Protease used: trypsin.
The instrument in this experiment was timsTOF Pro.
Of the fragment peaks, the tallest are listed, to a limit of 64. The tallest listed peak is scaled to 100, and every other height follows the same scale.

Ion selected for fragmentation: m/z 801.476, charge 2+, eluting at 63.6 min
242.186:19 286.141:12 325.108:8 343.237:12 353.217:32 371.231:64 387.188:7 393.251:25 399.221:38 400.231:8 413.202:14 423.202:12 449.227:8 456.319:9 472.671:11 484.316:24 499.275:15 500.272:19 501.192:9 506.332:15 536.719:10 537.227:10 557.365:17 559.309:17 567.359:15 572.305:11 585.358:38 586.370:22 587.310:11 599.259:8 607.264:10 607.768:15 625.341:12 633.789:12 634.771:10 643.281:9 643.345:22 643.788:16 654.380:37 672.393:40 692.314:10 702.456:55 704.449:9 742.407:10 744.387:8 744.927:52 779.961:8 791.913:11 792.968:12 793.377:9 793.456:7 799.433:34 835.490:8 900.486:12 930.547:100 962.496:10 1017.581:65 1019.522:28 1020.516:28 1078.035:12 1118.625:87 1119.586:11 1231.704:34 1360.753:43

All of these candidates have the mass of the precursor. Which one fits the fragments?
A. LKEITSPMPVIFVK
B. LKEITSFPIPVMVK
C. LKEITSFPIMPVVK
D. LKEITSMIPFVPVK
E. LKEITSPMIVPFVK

Choice A (LKEITSPMPVIFVK).

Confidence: secure
Ions assigned: y3 = 393.251; y4 = 506.332; y6 = 702.456; y8 = 930.547; y9 = 1017.581; y10 = 1118.625; y11 = 1231.704; y12 = 1360.753; y13(2+) = 744.927; b2 = 242.186; b3 = 371.231; b4 = 484.316; b5 = 585.358; b6 = 672.393; b8 = 900.486; b9(2+) = 499.275; b3-18 = 353.217; b6-18 = 654.380; a3 = 343.237; a4 = 456.319; a5 = 557.365; internal TSP = 286.141; internal ITSP = 399.221
Looks chimeric with: C[Carbamidomethyl]SSEDLDHGVLAVGYGVANDPVK/3 at m/z 801.38, with y5 = 572.305; y6 = 643.345; y7 = 742.407; y8 = 799.433; y9 = 962.496; y10 = 1019.522